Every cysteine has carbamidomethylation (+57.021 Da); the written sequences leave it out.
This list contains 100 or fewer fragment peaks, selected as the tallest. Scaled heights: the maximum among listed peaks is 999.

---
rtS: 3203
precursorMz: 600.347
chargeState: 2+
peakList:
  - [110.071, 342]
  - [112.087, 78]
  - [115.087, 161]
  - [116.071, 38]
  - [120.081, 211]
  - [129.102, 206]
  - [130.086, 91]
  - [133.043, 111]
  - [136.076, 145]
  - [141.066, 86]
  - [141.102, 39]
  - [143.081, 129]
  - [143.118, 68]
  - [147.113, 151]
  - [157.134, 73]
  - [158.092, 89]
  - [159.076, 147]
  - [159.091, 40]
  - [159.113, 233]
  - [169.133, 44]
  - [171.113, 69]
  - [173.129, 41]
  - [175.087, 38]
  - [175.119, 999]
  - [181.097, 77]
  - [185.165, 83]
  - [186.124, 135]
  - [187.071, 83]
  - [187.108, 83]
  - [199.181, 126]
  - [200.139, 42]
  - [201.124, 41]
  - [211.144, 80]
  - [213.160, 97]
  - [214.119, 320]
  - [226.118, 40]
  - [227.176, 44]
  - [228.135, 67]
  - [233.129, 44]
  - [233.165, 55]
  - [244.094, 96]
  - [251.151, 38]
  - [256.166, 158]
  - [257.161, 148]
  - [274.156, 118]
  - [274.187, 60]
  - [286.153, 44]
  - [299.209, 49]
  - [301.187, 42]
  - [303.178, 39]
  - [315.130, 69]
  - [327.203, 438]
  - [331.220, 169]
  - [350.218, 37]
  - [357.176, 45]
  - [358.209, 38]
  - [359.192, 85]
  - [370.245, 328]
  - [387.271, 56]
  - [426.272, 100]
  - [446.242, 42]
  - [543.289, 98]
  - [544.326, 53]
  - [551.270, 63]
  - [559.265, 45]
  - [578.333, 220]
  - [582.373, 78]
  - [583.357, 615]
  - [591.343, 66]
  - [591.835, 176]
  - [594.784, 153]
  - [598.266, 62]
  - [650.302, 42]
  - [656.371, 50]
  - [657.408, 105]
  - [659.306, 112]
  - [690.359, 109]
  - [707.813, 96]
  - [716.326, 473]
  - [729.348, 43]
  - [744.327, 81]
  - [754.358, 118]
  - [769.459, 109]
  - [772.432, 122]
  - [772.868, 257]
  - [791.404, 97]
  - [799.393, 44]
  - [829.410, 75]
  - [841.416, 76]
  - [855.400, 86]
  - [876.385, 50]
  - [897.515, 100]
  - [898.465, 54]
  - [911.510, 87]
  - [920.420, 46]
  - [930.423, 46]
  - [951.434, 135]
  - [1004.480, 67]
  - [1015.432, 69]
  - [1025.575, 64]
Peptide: TGIRDILQQR
Match confidence: 0.99
Next best: none in contention
Theoretical neutral mass: 1198.6782 Da; Explained intensity: 21%; Bonds covered: 7 of 9; Source protein: Pyruvate carboxylase (GQ588_04750, A0A857DFD8); Location: 506-515; Protein's organism: Dehalobacter restrictus
Fragment matches: 175.119 y1 | 303.178 y2 | 544.326 y4 | 657.408 y5 | 772.432 y6 | 159.076 b2 | 543.289 b5 | 656.371 b6 | 769.459 b7 | 897.515 b8 | 1025.575 b9 | 158.092 y1-NH3 | 286.153 y2-NH3 | 911.510 y7-NH3 | 141.066 b2-H2O | 591.343 precursor-H2O(2+) | 591.835 precursor-NH3(2+) | 112.087 imm. R-NH3

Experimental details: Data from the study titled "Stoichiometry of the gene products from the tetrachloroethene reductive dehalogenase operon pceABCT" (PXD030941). The biological source of the sample is Dehalobacter restrictus. Digestion: trypsin. Instrument = Orbitrap Exploris 480; fragmentation = HCD.